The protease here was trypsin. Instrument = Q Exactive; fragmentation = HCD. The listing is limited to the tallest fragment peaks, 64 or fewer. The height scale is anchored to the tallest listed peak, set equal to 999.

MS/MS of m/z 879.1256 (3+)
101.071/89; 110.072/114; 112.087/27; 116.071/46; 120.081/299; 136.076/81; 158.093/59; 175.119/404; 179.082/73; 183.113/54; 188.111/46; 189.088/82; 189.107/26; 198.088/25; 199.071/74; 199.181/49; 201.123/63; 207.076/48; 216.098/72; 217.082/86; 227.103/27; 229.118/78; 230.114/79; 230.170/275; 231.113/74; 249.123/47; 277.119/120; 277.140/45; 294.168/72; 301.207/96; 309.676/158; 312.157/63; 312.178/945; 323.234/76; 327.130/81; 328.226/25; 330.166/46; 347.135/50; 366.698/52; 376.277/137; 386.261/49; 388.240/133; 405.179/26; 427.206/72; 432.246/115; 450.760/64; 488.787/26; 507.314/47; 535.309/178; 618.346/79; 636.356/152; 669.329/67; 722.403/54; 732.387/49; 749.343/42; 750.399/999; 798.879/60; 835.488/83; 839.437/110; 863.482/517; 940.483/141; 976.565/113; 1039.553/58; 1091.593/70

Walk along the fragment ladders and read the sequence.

The neutral mass is 2634.355 Da for the 3+ precursor at m/z 879.1256.

The y series is read from the C-terminus and starts from water plus a proton (19.018):
y1 175.119: +156.101 = R
y2 312.178: +137.059 = H
y3 427.206: +115.028 = D
y5 669.329: +242.123 = a gap that may be E + L/I (this step gives no order)
y7 839.437: +170.108 = a gap that may be A + V, or G + L/I (this step gives no order)
y8 940.483: +101.046 = T
y9 1039.553: +99.070 = V
The whole peptide (MH+) lies 1595.81 above the last y ion, matching a gap, left open

b ions read from the N-terminal end; the starting point is a proton (1.007):
b1 301.207: +300.200 = A with the terminal +229.16
b2 388.240: +87.033 = S
b3 535.309: +147.069 = F
b4 636.356: +101.047 = T
b5 750.399: +114.043 = N
b6 863.482: +113.083 = L/I
b7 976.565: +113.083 = L/I
b8 1091.593: +115.028 = D

The complement of y 1039.553 lies 505.22 from b 1091.593: a gap, left open

Combined: [+229.1629]-ASFTNLLD{505.22}VT{170.108}{242.123}DHR. These steps give only the mass of each gap. Mass does not tell L from I, so L stands for either.

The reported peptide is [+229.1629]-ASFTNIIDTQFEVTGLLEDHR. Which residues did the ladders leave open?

TQFE weighs 505.217, for the gap of 505.22.
GL weighs 170.106, for the gap of 170.108.
LE weighs 242.127, for the gap of 242.123.
Its calculated mass is 2634.349 Da, and the precursor gives 2634.355.

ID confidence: 0.99
Fragment assignments:
| m/z | ion |
|---|---|
| 101.07 | Q immonium |
| 110.07 | H immonium |
| 112.09 | R-NH3 immonium |
| 120.08 | F immonium |
| 158.09 | y1-NH3 |
| 175.12 | y1 |
| 183.11 | int(VT-H2O) |
| 189.09 | int(DT-CO) |
| 198.09 | int(TN-H2O) |
| 199.07 | int(DT-H2O) |
| 201.12 | int(VT) |
| 216.10 | int(TN) |
| 217.08 | int(DT) |
| 229.12 | int(ID) |
| 230.11 | int(TQ) |
| 230.17 | whole tag |
| 231.11 | int(FT-H2O) |
| 249.12 | int(FT) |
| 277.12 | int(FE) |
| 294.17 | y2-H2O |
| 301.21 | b1 |
| 312.16 | int(IDT-H2O) |
| 312.18 | y2 |
| 330.17 | int(IDT) |
| 388.24 | b2 |
| 405.18 | int(QFE) |
| 427.21 | y3 |
| 507.31 | a3 |
| 535.31 | b3 |
| 618.35 | b4-H2O |
| 636.36 | b4 |
| 669.33 | y5 |
| 722.40 | a5 |
| 732.39 | b5-H2O |
| 750.40 | b5 |
| 835.49 | a6 |
| 839.44 | y7 |
| 863.48 | b6 |
| 940.48 | y8 |
| 976.57 | b7 |
| 1039.55 | y9 |
| 1091.59 | b8 |